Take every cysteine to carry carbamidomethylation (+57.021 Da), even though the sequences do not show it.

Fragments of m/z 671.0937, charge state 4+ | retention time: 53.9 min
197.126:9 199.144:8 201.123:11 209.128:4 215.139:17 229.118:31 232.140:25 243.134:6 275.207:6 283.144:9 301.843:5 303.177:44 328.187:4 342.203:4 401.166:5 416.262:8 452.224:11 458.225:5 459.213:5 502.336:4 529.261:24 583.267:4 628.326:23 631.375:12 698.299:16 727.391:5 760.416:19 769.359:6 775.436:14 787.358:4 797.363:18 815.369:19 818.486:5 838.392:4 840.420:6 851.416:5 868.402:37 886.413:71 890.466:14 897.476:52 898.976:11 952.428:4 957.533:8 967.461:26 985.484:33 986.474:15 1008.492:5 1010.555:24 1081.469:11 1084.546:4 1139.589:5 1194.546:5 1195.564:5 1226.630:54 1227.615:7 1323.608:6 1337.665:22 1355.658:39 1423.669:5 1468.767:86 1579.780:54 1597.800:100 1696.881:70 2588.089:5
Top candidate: EEVKDDVAVVEIESELHEENLKK, 99%
Mods: none
Molecular formula: C115H189N29O44
Explained intensity: 74%
Bond coverage: 14 of 22
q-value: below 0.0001
Precursor neutral mass: 2680.346 Da
Order taken from the database: E1-V7, N20-L21
Peaks accounted for: 199.14 (VV internal), 201.12 (EV-CO internal), 215.14 (EI-CO internal), 229.12 (EV internal), 243.13 (EI internal), 275.21 (y2), 328.19 (VVE internal), 342.20 (VEI internal), 401.17 (DDVA internal), 458.23 (VKDD internal), 502.34 (y4), 583.27 (b5-H2O), 631.38 (y5), 698.30 (b6-H2O), 760.42 (y6), 797.36 (b7-H2O), 815.37 (b7), 840.42 (y14-NH3++), 868.40 (b8-H2O), 886.41 (b8), 897.48 (y7), 967.46 (b9-H2O), 985.48 (b9), 1010.56 (y8), 1084.55 (b10), 1139.59 (y9), 1195.56 (b11-H2O), 1226.63 (y10), 1337.67 (y11-H2O), 1355.66 (y11), 1468.77 (y12), 1579.78 (y13-H2O), 1597.80 (y13), 1696.88 (y14)

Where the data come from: Origin (species): Sordaria macrospora. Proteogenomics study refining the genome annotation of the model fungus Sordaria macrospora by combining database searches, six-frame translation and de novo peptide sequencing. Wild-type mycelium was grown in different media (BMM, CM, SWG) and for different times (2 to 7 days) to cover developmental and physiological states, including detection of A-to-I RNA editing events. Sample conditions: strain: R19027 (wild type); genotype: wild type; genome: PRJNA391581; material: mycelium; time: 7 days; medium: BMM liquid medium; method: trypsin digestion, pH 8. Digestion was done with trypsin.